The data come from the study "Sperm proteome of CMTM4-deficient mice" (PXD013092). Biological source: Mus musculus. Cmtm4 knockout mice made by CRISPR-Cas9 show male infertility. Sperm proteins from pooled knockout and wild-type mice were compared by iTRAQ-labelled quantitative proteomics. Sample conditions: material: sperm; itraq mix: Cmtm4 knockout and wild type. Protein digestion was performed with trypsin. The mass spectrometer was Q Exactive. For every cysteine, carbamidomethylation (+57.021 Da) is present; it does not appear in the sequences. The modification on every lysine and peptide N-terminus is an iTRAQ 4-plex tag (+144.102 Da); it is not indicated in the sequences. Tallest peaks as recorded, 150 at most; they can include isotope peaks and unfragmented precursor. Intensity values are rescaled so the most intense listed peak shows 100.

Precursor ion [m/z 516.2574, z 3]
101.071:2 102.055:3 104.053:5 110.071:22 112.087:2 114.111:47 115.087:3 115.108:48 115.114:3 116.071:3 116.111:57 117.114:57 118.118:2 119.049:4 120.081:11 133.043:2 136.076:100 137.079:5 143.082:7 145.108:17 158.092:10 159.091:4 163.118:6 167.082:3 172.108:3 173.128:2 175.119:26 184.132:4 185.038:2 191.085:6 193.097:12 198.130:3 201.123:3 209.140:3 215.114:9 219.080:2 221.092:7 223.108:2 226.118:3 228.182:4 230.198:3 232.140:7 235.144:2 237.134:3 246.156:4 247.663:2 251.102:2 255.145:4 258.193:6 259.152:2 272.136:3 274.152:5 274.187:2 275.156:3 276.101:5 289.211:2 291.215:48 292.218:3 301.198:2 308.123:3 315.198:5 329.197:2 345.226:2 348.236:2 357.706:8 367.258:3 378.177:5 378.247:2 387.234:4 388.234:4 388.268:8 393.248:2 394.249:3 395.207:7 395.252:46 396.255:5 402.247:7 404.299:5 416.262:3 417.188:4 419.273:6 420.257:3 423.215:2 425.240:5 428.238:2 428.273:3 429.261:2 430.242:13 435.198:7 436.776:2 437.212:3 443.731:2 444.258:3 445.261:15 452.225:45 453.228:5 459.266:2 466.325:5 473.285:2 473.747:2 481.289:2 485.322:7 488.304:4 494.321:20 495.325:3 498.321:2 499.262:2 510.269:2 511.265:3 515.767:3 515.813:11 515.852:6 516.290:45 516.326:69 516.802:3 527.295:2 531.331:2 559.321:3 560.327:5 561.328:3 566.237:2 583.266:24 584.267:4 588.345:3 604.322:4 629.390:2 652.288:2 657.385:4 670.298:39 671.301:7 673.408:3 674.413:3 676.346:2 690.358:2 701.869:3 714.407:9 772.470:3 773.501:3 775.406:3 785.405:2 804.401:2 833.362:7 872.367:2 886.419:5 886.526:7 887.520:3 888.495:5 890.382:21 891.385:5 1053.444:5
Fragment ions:
| m/z | ion |
|---|---|
| 175.119 | y1 |
| 232.140 | y2 |
| 395.207 | y3 |
| 452.225 | y4 |
| 583.266 | y5 |
| 670.298 | y6 |
| 833.362 | y7 |
| 417.188 | y7^2 |
| 890.382 | y8 |
| 1053.444 | y9 |
| 258.193 | b1 |
| 395.252 | b2 |
| 198.130 | b2^2 |
| 494.321 | b3 |
| 247.663 | b3^2 |
| 657.385 | b4 |
| 329.197 | b4^2 |
| 714.407 | b5 |
| 357.706 | b5^2 |
| 158.092 | y1-NH3 |
| 215.114 | y2-NH3 |
| 378.177 | y3-NH3 |
| 435.198 | y4-NH3 |
| 566.237 | y5-NH3 |
| 652.288 | y6-H2O |
| 872.367 | y8-H2O |
| 473.747 | b7-H2O^2 |
| 230.198 | a1 |
| 367.258 | a2 |
| 466.325 | a3 |
| 629.390 | a4 |
| 191.085 | internal-SM-CO |
| 193.097 | internal-YG-CO |
| 209.140 | internal-HV-CO |
| 219.080 | internal-SM |
| 221.092 | internal-YG |
| 223.108 | internal-YS-CO |
| 237.134 | internal-HV |
| 251.102 | internal-YS |
| 276.101 | internal-SMG |
| 308.123 | internal-GYS |
| 104.053 | immonium M |
| 110.071 | immonium H |
| 112.087 | immonium R-NH3 |
| 136.076 | immonium Y |
| 145.108 | whole tag |
| 114.111 | tag reporter |
| 115.108 | tag reporter |
| 115.114 | tag reporter |
| 116.111 | tag reporter |
| 117.114 | tag reporter |
| 118.118 | tag reporter M+1 |
| 137.079 | immonium Y M+1 |
| 396.255 | b2 M+1 |
| 453.228 | y4 M+1 |
| 495.325 | b3 M+1 |
| 584.267 | y5 M+1 |
| 671.301 | y6 M+1 |
| 891.385 | y8 M+1 |
Candidate: IHVYGYSMGYGR
Match confidence: 99%
Elemental formula: C68[13C]3H103N18[15N]O18S; Mass error: -1.1 ppm; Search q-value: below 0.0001; Protein match: 14 kDa phosphohistidine phosphatase (Phpt1, Q9DAK9); Observed mass: 1545.750 Da